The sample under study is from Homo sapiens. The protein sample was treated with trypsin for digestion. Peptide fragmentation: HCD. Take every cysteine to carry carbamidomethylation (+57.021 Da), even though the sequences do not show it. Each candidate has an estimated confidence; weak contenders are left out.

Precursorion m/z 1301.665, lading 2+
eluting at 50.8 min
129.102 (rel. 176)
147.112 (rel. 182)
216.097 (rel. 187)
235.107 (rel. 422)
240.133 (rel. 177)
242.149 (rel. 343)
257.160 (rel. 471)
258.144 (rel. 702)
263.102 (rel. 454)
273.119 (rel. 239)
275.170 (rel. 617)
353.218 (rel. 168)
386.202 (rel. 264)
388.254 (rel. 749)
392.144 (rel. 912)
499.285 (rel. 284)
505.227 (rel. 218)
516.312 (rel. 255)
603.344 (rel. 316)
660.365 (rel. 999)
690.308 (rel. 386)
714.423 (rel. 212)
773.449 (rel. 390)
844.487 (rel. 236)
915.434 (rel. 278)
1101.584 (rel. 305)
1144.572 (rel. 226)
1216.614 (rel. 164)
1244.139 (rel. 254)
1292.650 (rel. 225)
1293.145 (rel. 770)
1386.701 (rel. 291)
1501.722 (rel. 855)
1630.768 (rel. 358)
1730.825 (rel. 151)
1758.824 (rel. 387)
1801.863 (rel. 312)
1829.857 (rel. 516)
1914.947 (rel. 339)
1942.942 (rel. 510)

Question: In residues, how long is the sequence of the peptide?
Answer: Residues: 23.

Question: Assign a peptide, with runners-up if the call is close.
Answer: DFELNALNARIEDEQALGSQLQK
Estimated confidence: very strong, 99%

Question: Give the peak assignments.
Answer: y6 660.365, b3 392.144, b13 1501.722, precursor-17^2+ 1293.145, y3 388.254, y2-17 258.144, y2 275.170, b16 1829.857, b17 1942.942, y2-18 257.160, b2 263.102, a2 235.107, y7 773.449, b15 1758.824, b6 690.308, b14 1630.768, internal QL 242.149, a17 1914.947, y5 603.344, a16 1801.863, y10 1101.584, b12 1386.701, y4-17 499.285, b16^2+ 915.434, internal LGSQ 386.202, y4 516.312, y22^2+ 1244.139, internal GSQ 273.119, y8 844.487, b10 1144.572, precursor-18^2+ 1292.650, b4 505.227, internal SQ 216.097, y1 147.112, y1-18 129.102, y11 1216.614, a15 1730.825

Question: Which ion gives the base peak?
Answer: Peak at m/z 660.365, assigned y6: the last 6 residues (GSQLQK), charge 1+.

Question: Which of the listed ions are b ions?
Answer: b2, b3, b4, b6, b10, b12, b13, b14, b15, b16 and b17.